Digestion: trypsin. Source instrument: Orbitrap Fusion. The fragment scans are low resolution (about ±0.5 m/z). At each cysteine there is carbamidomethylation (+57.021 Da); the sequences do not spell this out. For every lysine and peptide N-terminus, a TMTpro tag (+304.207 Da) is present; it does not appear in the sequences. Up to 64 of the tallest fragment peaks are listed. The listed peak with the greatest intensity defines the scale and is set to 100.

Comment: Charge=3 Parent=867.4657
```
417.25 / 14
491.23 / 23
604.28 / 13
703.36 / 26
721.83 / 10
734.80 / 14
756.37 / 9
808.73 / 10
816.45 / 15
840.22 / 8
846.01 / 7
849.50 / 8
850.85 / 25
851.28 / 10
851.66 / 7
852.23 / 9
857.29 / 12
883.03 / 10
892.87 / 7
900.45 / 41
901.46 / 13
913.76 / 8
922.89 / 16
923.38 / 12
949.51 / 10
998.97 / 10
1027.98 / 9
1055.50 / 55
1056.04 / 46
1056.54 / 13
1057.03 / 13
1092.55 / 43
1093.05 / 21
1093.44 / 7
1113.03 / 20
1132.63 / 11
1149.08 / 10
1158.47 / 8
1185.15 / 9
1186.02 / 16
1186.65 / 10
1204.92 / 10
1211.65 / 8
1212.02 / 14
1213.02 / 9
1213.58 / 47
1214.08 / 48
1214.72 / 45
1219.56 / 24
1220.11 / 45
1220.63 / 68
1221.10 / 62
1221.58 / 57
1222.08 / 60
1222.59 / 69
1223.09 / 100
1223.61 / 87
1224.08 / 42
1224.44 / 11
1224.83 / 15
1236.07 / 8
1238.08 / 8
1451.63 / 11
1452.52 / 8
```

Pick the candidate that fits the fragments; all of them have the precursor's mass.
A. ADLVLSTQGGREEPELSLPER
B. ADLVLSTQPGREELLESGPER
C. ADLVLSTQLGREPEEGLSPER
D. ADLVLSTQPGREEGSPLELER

D, peptide ADLVLSTQPGREEGSPLELER. Tally of matched b and y ions: 14 for A, 18 for B, 15 for C and 23 for D.

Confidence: secure, 99%
Fragment ions: y19^2+ (1055.50) | b20^2+ (1214.08) | b18^2+ (1092.55) | y8 (900.45) | b4 (703.36) | b13^2+ (850.85) | b2 (491.23) | y20^2+ (1113.03) | b15^2+ (922.89) | b5 (816.45) | y13^2+ (734.80) | y3 (417.25) | y8 13C (901.46) | b3 (604.28) | b8 (1132.63) | y17^2+ (949.51) | b11^2+ (721.83) | b19^2+ (1149.08) | y18^2+ (998.97) | y6 (756.37) | b17^2+ (1027.98) | y15^2+ (849.50) | b9-H2O (1211.65) | y10 (1158.47) | y16^2+ (892.87)